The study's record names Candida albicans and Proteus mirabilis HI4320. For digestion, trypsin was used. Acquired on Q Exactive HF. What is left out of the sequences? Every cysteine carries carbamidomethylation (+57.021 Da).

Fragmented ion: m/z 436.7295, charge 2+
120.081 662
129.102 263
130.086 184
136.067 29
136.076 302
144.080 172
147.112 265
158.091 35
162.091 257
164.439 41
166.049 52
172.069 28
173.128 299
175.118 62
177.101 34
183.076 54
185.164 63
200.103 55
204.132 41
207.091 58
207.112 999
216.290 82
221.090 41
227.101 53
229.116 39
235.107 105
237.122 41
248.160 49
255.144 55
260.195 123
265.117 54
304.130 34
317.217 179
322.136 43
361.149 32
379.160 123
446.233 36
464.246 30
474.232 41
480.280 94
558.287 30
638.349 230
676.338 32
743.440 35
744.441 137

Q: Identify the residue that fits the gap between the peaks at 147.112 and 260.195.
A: Observed 113.083, residue mass 113.084, matched to leucine or isoleucine (L/I).

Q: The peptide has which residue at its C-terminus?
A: Lysine [K].

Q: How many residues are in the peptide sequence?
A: Residues: 8.

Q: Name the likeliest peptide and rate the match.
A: SFGTYGLK, 0.98

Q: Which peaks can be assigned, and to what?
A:
a2: 207.11
imm F: 120.08
imm Y: 136.08
y1: 147.11
y1-H2O: 129.10
y6: 638.35
y1-NH3: 130.09
y3: 317.22
y2: 260.20
int(GTYG): 379.16
b2: 235.11
y4: 480.28
int(TY): 265.12
int(GTY): 322.14
int(YG): 221.09
int(TY-CO): 237.12
int(GTY-H2O): 304.13

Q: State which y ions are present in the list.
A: y1, y2, y3, y4 and y6.

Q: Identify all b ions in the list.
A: b2.

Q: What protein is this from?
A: Large ribosomal subunit protein uL16 (rplP, B4F1J1, Proteus mirabilis), residues 27 to 34.

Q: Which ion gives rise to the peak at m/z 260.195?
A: The peak at m/z 260.195 is y2: the last 2 residues (LK), charge 1+.